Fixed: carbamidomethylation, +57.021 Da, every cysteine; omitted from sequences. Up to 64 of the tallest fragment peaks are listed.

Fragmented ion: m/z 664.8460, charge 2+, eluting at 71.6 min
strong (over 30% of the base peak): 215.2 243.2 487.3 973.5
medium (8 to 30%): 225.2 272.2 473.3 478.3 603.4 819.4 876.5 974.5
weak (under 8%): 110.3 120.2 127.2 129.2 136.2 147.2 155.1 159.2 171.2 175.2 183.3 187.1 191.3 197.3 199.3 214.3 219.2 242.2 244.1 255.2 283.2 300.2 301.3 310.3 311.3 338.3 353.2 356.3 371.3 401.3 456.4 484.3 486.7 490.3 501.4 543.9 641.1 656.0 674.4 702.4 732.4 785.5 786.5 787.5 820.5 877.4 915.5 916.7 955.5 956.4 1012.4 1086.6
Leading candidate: ELIPGSELW(+31.99)PR
Match confidence: strong
Lower-ranked matches: none close
Chemical formula: C60H93N15O19
Error: +0.2 ppm
Matched intensity: 80%
Backbone bonds with an ion: 9 of 10
Observed mass: 1327.677 Da
Peak assignments:
y1 175.2
a2 215.2
b2-H2O 225.2
b2 243.2
y2-NH3 255.2
y2 272.2
b3 356.3
y3-NH3 473.3
y8-H2O(2+) 478.3
y8(2+) 487.3
y3 490.3
y9(2+) 543.9
y4 603.4
precursor-H2O(2+) 656.0
y5 732.4
y6 819.4
y6 iso1 820.5
y7 876.5
y7 iso1 877.4
y8-NH3 956.4
y8 973.5
y8 iso1 974.5
y9 1086.6

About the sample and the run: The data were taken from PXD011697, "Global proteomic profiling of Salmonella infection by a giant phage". Sample from Salmonella phage SPN3US. Experimental condition: material: cells; medium: M9CA medium with glucose. The sample was digested using trypsin. Measured on Orbitrap Fusion Lumos. Expect fragment mass errors of up to 0.5 m/z.